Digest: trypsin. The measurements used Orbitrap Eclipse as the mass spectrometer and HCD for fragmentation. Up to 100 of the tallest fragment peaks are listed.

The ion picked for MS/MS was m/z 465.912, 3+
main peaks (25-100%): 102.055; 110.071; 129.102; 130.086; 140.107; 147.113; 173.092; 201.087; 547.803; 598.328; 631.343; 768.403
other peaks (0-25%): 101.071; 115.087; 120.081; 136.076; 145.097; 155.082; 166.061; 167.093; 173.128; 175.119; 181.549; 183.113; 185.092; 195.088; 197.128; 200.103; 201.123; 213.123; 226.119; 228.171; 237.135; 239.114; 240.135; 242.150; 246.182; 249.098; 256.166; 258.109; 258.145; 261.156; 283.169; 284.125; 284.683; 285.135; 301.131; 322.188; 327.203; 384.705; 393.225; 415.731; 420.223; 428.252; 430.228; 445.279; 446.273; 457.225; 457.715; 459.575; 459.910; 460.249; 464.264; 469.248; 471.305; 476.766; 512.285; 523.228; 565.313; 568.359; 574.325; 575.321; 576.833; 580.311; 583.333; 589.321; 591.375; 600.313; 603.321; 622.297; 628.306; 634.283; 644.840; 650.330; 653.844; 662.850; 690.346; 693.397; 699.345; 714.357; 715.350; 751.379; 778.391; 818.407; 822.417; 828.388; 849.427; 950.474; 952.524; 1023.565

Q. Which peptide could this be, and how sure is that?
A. AETAAK[Propionyl]HGEAQVK
Confidence: strong, 90%

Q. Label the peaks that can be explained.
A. 147.113 (y1 +K) | 246.182 (y2 +V) | 445.279 (y4 +AQ) | 574.325 (y5 +E) | 631.343 (y6 +G) | 768.403 (y7 +H) | 384.705 (y7++) | 952.524 (y8 +K[Propionyl]) | 476.766 (y8++) | 1023.565 (y9 +A) | 512.285 (y9++) | 547.803 (y10++ +A) | 598.328 (y11++ +T) | 662.850 (y12++ +E) | 201.087 (b2 +AE) | 822.417 (b8) | 129.102 (y1-H2O) | 130.086 (y1-NH3) | 228.171 (y2-H2O) | 428.252 (y4-NH3) | 751.379 (y7-NH3) | 589.321 (y11-H2O++) | 653.844 (y12-H2O++) | 284.125 (b3-H2O) | 173.092 (a2) | 459.910 (prec-H2O+++) | 167.093 (int HG-CO) | 195.088 (int HG) | 200.103 (int AQ) | 256.166 (int AK[Propionyl]) | 258.109 (int GEA) | 322.188 (int K[Propionyl]H) | 327.203 (int AAK[Propionyl]) | 393.225 (int AK[Propionyl]H) | 464.264 (int AAK[Propionyl]H) | 101.071 (imm Q) | 102.055 (imm E) | 110.071 (imm H)